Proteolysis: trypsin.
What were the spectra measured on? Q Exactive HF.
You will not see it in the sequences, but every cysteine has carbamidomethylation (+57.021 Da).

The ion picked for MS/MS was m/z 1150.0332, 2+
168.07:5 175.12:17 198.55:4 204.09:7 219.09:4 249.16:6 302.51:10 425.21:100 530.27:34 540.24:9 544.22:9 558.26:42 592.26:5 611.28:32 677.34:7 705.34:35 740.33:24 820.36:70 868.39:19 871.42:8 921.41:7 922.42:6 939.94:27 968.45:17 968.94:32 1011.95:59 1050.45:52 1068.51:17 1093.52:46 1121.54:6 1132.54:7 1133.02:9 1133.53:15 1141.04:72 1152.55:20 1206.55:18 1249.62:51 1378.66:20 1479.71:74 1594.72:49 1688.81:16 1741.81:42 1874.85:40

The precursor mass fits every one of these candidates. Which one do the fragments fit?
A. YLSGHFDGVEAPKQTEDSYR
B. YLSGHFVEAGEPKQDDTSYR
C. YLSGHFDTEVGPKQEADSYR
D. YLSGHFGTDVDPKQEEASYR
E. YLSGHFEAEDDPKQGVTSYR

Option C. The matched b and y ions number 15 for A, 12 for B, 25 for C, 12 for D and 12 for E.

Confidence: high, 99%
Identified fragments: 425.21 y3, 1479.71 y13, 1141.04 parent-18^2, 820.36 b7, 1011.95 y18^2, 1050.45 b9, 1249.62 y11, 1594.72 y14, 1093.52 y9, 1741.81 y15, 558.26 b5, 1874.85 b17, 705.34 b6, 530.27 a5, 611.28 y5, 939.94 y16^2, 740.33 y6, 1378.66 y12, 868.39 y7, 1206.55 b11, 175.12 y1, 1068.51 y19^2, 968.45 y17^2, 1688.81 b15, 1133.53 y10-17, 540.24 y4, 871.42 y15^2, 677.34 a6, 1132.54 y10-18, 921.41 b8, 249.16 a2